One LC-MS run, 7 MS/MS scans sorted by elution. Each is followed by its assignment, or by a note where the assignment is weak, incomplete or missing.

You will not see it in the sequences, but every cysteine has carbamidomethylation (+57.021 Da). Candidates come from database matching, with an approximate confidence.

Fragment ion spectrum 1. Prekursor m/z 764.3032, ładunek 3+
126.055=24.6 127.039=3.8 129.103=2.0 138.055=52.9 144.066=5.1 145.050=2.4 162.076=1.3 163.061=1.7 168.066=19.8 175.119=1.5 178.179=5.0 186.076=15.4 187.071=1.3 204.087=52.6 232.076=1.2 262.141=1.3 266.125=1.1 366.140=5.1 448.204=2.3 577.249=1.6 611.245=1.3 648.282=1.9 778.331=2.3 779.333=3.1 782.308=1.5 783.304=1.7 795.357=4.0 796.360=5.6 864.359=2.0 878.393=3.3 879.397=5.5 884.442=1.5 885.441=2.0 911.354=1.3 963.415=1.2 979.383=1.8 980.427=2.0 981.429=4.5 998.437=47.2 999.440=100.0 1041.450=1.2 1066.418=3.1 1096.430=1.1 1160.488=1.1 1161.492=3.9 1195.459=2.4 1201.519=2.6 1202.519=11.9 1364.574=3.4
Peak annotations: 262.141 y_2, 448.204 y_4, 577.249 y_5, 648.282 y_6, 864.359 y_8, 979.383 y_9, 1066.418 y_10, 1195.459 y_11, 266.125 b_2, 611.245 b_5, 782.308 b_7, 911.354 b_8, 1096.430 b_10, 129.103 y_1-18
Proposed sequence: HQSEQ(deam)GNQ(deam)GQESDSEAEGEDK
How sure: 60%
Not ruled out: HQSEQ(deam)GN(deam)QGQESDSEAEGEDK, probability 10%; HQSEQ(deam)GNQGQ(deam)ESDSEAEGEDK, probability 5%; HQ(deam)SEQGNQ(deam)GQESDSEAEGEDK, probability 5%; none of these, probability 20%
The doubt is over which residue is modified.
From protein: SPARC-like protein 1 (Sparcl1, P70663)

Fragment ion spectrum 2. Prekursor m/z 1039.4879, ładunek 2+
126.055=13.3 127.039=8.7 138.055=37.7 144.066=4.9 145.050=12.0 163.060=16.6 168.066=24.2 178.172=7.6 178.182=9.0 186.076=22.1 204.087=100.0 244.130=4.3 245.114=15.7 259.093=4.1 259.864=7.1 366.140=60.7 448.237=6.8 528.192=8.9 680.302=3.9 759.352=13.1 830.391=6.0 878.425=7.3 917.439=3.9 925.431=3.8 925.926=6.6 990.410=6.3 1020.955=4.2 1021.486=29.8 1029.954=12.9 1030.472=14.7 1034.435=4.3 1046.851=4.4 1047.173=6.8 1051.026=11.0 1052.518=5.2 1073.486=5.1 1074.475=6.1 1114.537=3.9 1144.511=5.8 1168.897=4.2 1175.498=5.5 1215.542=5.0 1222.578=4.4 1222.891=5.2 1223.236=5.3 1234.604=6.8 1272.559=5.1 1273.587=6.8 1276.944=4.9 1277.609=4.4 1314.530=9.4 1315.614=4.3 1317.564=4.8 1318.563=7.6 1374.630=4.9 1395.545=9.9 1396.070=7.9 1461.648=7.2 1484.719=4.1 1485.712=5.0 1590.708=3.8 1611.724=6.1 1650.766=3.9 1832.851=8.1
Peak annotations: 1073.486 y_10, 1277.609 b_14, 878.425 y_17-17^2+, 1030.472 p-18^2+
Proposed sequence: M(ox)ASAGSTARRAGSGSWHSER
How sure: 35%
Not ruled out: none of these, probability 65%

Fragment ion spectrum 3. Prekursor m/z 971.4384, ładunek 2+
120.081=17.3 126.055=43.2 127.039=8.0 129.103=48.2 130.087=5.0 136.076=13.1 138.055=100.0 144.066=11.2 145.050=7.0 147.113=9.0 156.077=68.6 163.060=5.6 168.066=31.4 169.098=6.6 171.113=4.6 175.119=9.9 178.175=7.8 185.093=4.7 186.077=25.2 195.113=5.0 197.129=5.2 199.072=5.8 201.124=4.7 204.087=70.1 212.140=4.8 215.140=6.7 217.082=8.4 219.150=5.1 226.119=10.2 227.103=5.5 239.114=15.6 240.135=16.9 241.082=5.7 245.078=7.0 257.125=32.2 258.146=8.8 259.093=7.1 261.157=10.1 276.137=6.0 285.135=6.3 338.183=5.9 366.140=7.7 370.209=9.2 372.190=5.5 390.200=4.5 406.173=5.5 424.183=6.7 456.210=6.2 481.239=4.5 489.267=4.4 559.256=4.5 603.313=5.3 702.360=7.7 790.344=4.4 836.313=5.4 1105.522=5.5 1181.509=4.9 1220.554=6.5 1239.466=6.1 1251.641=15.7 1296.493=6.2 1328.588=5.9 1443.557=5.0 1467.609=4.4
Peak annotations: 147.113 y_1, 261.157 y_2, 390.200 y_3, 489.267 y_4, 603.313 y_5, 1105.522 y_9, 1220.554 y_10, 129.103 y_1-18, 130.087 y_1-17, 372.190 y_3-18, 559.256 b_5-64
Proposed sequence: M(ox)SMKEVDEQ(deam)MLNVQ(deam)NK
How sure: 60%
Not ruled out: MSM(ox)KEVDEQ(deam)MLNVQ(deam)NK, probability 25%; none of these, probability 15%
The doubt is over which residue is modified.

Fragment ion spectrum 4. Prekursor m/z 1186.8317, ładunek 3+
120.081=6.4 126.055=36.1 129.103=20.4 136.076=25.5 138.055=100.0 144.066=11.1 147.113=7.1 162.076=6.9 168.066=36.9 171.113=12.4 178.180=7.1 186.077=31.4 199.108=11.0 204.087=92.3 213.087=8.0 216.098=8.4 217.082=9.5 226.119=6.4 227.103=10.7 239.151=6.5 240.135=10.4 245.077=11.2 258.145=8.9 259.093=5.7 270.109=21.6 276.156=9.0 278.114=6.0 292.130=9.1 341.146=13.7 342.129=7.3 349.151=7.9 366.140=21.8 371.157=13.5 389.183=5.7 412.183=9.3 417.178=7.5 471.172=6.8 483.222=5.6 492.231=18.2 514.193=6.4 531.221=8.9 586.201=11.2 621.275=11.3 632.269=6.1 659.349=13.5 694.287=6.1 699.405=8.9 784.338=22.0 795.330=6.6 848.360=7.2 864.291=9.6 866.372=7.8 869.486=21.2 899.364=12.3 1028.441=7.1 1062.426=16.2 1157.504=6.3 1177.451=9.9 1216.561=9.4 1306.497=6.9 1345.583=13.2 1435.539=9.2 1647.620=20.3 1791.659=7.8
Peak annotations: 147.113 y_1, 276.156 y_2, 492.231 y_4, 621.275 y_5, 784.338 y_6, 899.364 y_7, 1062.426 y_8, 1177.451 y_9, 1306.497 y_10, 1435.539 y_11, 1647.620 y_13, 1791.659 y_15, 199.108 b_2, 371.157 b_4, 632.269 b_6, 795.330 b_7, 866.372 b_8, 129.103 y_1-18, 258.145 y_2-18, 848.360 b_8-18, 171.113 a_2, 216.098 internal AGS, 270.109 internal PGD, 341.146 internal PEN, 342.129 internal PDE, 349.151 internal NYA, 412.183 internal PENA, 417.178 internal PGDF, 471.172 internal PDEE, 483.222 internal PENAA, 531.221 internal PGDFN, 586.201 internal PDEED, 694.287 internal PGDFNY, 120.081 immonium F, 136.076 immonium Y
Proposed sequence: TPGDFNYAYQKPENAAGSPDEEDYDYESQ(deam)EK
How sure: 98%
Bonds covered: 17 of 30
From protein: Microtubule-associated protein 1B (Map1b, P14873)

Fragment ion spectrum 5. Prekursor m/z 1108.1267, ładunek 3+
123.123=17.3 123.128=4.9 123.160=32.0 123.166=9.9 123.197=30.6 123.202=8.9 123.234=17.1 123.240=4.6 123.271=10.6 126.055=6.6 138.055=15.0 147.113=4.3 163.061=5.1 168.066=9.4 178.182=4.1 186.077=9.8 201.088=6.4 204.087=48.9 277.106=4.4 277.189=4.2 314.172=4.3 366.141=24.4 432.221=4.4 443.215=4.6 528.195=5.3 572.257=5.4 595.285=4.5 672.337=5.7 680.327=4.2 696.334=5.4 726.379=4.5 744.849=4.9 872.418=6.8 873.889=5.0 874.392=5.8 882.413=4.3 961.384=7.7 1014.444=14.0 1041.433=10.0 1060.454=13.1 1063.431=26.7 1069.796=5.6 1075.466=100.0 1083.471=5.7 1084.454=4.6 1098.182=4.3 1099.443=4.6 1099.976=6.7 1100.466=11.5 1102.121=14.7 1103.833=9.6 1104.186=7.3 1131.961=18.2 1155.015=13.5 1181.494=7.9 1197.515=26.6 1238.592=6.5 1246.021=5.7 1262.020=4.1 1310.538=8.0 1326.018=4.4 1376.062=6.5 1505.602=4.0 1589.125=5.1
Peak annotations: 147.113 y_1, 672.337 y_5, 872.418 y_7, 680.327 y_11^2+, 744.849 y_12^2+, 873.889 y_14^2+, 1063.431 y_17^2+, 1131.961 y_18^2+, 1181.494 y_19^2+, 1246.021 y_20^2+, 1310.538 y_21^2+, 1376.062 y_22^2+, 1041.433 y_25^3+, 201.088 b_2, 314.172 b_3, 443.215 b_4, 572.257 b_5, 961.384 b_8, 1060.454 b_9, 1197.515 b_10, 1326.018 b_22^2+, 1014.444 y_17-98^2+, 1075.466 p-98^3+, 1102.121 p-18^3+, 874.392 y_14^2+ iso1
Proposed sequence: AELEEMEEVHPS(ph)DEEEEETKAESFYQK
How sure: 95%
Bonds covered: 15 of 26
From protein: Microtubule-associated protein 1A (Map1a, Q9QYR6)

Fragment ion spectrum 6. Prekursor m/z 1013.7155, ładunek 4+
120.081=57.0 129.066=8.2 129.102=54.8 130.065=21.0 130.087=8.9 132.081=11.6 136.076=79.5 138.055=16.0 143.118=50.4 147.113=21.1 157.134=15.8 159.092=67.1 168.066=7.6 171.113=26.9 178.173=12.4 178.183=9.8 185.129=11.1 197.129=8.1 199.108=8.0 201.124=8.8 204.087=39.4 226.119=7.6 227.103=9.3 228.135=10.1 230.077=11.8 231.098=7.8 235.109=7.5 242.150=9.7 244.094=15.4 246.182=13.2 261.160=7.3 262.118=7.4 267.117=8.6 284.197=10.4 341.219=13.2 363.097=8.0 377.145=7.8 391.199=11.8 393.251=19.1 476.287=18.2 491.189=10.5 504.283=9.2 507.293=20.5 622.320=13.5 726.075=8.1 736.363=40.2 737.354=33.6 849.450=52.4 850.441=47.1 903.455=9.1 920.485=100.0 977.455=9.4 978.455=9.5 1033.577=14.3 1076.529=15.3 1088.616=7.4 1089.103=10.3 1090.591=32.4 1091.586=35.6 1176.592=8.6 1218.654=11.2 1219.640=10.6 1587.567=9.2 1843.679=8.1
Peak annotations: 147.113 y_1, 246.182 y_2, 393.251 y_3, 197.129 y_3^2+, 507.293 y_4, 622.320 y_5, 736.363 y_6, 849.450 y_7, 920.485 y_8, 1033.577 y_9, 1090.591 y_10, 1218.654 y_12, 171.113 b_2, 284.197 b_3, 341.219 b_4, 504.283 b_5, 977.455 b_9, 1076.529 b_10, 129.102 y_1-18, 130.087 y_1-17, 903.455 y_8-17, 143.118 a_2, 476.287 a_5, 129.066 internal AG, 157.134 internal IA-28, 185.129 internal IA, 228.135 internal QV, 230.077 internal ND, 231.098 internal TE, 242.150 internal AGI, 244.094 internal DQ, 262.118 internal NF, 363.097 internal SCD, 377.145 internal DNF, 491.189 internal NDNF, 120.081 immonium F, 136.076 immonium Y, 978.455 b_9 iso1, 1091.586 y_10 iso1
Proposed sequence: GILGYTEDQVVSCDFN(deam)SNSHSSTFDAGAGIALNDNFVK with an M+1 precursor
How sure: 30%
Not ruled out: GILGYTEDQVVSCDFNSN(deam)SHSSTFDAGAGIALNDNFVK with an M+1 precursor, probability 30%; GILGYTEDQVVSCDFN(deam)SN(deam)SHSSTFDAGAGIALNDNFVK, probability 20%; none of these, probability 20%
Either deamidation, or the instrument picked a heavier isotope.

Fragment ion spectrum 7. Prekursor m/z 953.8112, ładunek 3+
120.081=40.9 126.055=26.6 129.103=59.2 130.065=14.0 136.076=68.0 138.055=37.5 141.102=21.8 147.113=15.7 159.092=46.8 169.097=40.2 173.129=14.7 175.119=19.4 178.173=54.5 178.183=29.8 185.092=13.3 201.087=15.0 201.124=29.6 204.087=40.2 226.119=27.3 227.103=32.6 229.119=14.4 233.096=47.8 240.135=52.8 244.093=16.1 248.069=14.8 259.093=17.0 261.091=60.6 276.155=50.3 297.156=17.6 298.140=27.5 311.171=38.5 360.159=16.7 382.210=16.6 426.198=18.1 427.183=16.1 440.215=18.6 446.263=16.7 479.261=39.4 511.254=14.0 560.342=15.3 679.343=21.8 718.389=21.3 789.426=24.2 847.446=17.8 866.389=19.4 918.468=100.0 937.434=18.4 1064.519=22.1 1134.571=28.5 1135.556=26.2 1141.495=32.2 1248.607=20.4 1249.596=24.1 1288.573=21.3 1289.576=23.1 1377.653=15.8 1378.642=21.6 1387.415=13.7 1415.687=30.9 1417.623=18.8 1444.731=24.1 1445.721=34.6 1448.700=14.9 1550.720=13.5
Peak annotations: 276.155 y_2, 446.263 y_4, 1064.519 y_10, 1135.556 y_11, 1445.721 y_15, 169.097 b_2, 240.135 b_3, 479.261 b_6, 718.389 b_9, 789.426 b_10, 918.468 b_11, 141.102 a_2, 297.156 internal PQA, 298.140 internal AEP, 311.171 internal APAA, 382.210 internal PAAAA, 426.198 internal AEPQ, 440.215 internal PAAAE
Proposed sequence: APAPAAPAAAEPQAEAPAAAASSEQ(deam)SVAVKE
How sure: 50%
Not ruled out: APAPAAPAAAEPQ(deam)AEAPAAAASSEQSVAVKE, probability 25%; APAPAAPAAAEPQAEAPAAAASSEQSVAVKE with an M+1 precursor, probability 5%; none of these, probability 20%

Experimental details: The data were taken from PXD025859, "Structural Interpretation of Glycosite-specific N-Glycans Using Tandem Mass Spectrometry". Proteolysis: trypsin. Mass spectrometer Orbitrap Fusion Lumos, fragmentation HCD.